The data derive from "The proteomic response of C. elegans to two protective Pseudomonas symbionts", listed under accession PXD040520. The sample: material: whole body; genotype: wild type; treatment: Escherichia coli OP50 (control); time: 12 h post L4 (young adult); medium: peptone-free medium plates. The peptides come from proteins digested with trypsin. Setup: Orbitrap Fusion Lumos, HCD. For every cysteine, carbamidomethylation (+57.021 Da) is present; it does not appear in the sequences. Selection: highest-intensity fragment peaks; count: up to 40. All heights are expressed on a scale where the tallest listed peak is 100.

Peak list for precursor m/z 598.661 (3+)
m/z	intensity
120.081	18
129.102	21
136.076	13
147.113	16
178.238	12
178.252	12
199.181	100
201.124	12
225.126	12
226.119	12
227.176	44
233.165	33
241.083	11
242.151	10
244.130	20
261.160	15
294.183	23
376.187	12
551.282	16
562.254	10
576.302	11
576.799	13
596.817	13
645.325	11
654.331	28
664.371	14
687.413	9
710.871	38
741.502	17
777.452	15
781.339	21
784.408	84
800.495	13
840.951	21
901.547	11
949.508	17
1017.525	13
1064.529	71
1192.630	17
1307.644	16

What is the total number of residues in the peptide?
The peptide is 15 residues long.

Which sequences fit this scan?
LLFLDKN[Deamidated]GDLLQEFK
Conf.: 99%

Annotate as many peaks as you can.
  120.08 Imm-F
  129.10 y_1-H2O
  147.11 y_1
  199.18 a_2
  227.18 b_2
  233.17 internal LF-CO
  242.15 internal LQ
  244.13 internal DK
  261.16 internal LF
  294.18 y_2
  376.19 internal FLD
  551.28 y_4
  596.82 y_10++
  645.33 y_11-H2O++
  654.33 y_11++
  664.37 y_5
  710.87 y_12++
  777.45 y_6
  784.41 y_13++
  840.95 y_14++
  949.51 y_8
  1017.53 b_9
  1064.53 y_9
  1192.63 y_10
  1307.64 y_11

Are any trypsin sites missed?
The sequence shows 1: after K6.

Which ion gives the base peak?
The peak at m/z 199.181 is a_2: the first 2 residues (LL), charge 1+, minus CO.

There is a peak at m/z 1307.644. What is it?
The ion y_11 gives the peak at m/z 1307.644; it corresponds to the last 11 residues (DKNGDLLQEFK), charge 1+.

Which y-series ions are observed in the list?
y1, y2, y4, y5, y6, y8, y9, y10, y11, y12, y13 and y14.